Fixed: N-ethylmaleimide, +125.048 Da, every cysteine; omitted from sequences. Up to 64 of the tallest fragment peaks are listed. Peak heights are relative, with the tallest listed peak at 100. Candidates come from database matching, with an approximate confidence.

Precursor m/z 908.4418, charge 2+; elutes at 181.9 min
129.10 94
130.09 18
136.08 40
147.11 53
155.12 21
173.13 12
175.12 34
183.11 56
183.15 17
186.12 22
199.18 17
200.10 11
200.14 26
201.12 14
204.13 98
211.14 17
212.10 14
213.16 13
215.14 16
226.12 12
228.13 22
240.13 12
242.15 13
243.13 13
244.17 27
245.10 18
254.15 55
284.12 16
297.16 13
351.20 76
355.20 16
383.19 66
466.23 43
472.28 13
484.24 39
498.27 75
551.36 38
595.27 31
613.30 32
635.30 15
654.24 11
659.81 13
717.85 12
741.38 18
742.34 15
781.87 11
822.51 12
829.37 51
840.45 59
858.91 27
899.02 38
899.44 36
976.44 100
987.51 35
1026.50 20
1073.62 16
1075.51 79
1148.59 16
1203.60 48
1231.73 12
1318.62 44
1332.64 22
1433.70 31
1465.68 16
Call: (+26.02)-VGAETEKVFSEDFFGK
Estimated confidence: moderate
Observed mass: 1814.869 Da
Fragment matches: 976.44 = y8, 204.13 = y2, 129.10 = y1-H2O, 1075.51 = y9, 351.20 = y3, 498.27 = y4, 383.19 = b4, 840.45 = b8, 183.11 = b2, 254.15 = b3, 147.11 = y1, 829.37 = y7, 1318.62 = b12, 466.23 = b5-H2O, 484.24 = b5, 899.44 = parent-H2O²⁺, 987.51 = b9, 613.30 = y5, 595.27 = b6-H2O, 1433.70 = y12, 1332.64 = y11, 186.12 = y2-H2O, 155.12 = a2, 741.38 = b7, 130.09 = y1-NH3, 355.20 = a4, 1465.68 = b13, 742.34 = y6, 659.81 = b12²⁺, 781.87 = y13²⁺

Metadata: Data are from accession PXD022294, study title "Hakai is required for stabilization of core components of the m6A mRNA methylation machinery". organism=Drosophila melanogaster. Sample conditions: strain: S2R+; material: cells; genotype: control knockdown (lacZ dsRNA). Protein digestion was performed with trypsin. Recorded with HCD fragmentation (instrument: Q Exactive Plus).